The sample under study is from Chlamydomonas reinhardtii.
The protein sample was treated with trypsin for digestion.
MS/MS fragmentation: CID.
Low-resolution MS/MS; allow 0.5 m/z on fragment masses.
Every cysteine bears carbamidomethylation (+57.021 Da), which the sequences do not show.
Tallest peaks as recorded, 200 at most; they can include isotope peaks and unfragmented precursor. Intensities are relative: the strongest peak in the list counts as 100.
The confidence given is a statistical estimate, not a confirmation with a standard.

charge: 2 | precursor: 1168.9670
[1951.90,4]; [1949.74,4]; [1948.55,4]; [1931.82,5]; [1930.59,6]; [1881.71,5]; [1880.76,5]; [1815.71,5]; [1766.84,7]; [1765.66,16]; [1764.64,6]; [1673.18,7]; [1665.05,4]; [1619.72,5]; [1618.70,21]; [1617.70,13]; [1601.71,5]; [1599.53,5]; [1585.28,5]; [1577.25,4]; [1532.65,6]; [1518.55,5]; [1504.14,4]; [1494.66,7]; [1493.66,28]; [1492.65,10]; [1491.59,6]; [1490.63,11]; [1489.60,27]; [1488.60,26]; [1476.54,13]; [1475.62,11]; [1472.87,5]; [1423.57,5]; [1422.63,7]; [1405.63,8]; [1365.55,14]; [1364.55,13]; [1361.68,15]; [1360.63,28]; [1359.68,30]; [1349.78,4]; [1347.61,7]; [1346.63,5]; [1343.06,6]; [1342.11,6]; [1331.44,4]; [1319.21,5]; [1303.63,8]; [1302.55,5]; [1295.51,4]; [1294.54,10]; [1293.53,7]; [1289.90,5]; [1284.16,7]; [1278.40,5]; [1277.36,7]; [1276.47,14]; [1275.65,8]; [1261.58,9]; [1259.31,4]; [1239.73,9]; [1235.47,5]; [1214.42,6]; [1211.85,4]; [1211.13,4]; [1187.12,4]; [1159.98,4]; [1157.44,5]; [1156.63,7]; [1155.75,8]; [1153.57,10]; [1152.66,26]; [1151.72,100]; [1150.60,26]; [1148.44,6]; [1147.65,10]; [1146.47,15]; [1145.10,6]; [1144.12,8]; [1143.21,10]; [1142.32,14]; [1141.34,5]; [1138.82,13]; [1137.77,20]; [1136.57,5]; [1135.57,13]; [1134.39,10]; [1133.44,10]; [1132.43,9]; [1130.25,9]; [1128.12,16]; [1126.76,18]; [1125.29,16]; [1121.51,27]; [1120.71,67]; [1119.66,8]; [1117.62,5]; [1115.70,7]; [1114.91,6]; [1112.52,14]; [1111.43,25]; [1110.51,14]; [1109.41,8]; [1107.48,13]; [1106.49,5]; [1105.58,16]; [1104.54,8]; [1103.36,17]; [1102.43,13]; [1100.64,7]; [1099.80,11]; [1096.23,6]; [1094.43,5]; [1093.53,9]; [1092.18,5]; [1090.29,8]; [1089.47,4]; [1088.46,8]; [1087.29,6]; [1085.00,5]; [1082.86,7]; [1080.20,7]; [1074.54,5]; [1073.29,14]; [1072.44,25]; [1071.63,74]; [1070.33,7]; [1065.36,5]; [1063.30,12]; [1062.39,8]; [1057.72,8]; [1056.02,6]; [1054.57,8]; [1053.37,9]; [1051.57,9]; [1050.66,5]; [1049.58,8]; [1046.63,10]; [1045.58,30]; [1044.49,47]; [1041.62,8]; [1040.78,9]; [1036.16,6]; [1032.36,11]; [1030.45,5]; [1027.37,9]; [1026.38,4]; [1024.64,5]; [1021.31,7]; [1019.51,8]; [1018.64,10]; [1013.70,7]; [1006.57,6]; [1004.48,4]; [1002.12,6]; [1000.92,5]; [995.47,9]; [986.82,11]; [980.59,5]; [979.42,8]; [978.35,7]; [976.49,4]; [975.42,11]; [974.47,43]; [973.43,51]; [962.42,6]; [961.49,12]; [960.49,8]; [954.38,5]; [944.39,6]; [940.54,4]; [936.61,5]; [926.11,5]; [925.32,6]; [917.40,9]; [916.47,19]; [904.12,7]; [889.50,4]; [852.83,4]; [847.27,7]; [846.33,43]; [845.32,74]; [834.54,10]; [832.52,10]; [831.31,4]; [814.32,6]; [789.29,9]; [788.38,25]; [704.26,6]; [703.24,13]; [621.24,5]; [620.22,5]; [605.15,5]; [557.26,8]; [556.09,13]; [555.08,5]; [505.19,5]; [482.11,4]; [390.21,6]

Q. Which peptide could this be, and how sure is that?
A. QEEADFEEGEEAGAGPADDGGEK
Posterior probability: 0.99
Other candidates: none

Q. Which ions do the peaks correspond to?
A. 390.21: y4, 505.19: y5, 620.22: y6, 788.38: y8, 845.32: y9, 916.47: y10, 973.43: y11, 1044.49: y12, 1302.55: y14, 1359.68: y15, 1488.60: y16, 1617.70: y17, 978.35: b8, 1293.53: b11, 1364.55: b12, 1492.65: b14, 703.24: b6-NH3, 831.31: b7-H2O, 1146.47: b10-H2O, 1276.47: b11-NH3, 1347.61: b12-NH3, 1475.62: b14-NH3, 1532.65: b15-NH3, 1815.71: b18-NH3, 1618.70: a16, 704.26: b6-NH3 iso1, 789.29: y8 iso1, 846.33: y9 iso1, 917.40: y10 iso1, 1045.58: y12 iso1, 1147.65: b10-H2O iso1, 1277.36: b11-NH3 iso1, 1360.63: y15 iso1, 1489.60: y16 iso1

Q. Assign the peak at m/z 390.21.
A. The peak at m/z 390.21 is y4: the last 4 residues (GGEK), charge 1+.

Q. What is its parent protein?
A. Eukaryotic translation initiation factor 2 subunit beta (CHLRE_12g531550v5, A0A2K3D4U8), residues 83 to 105.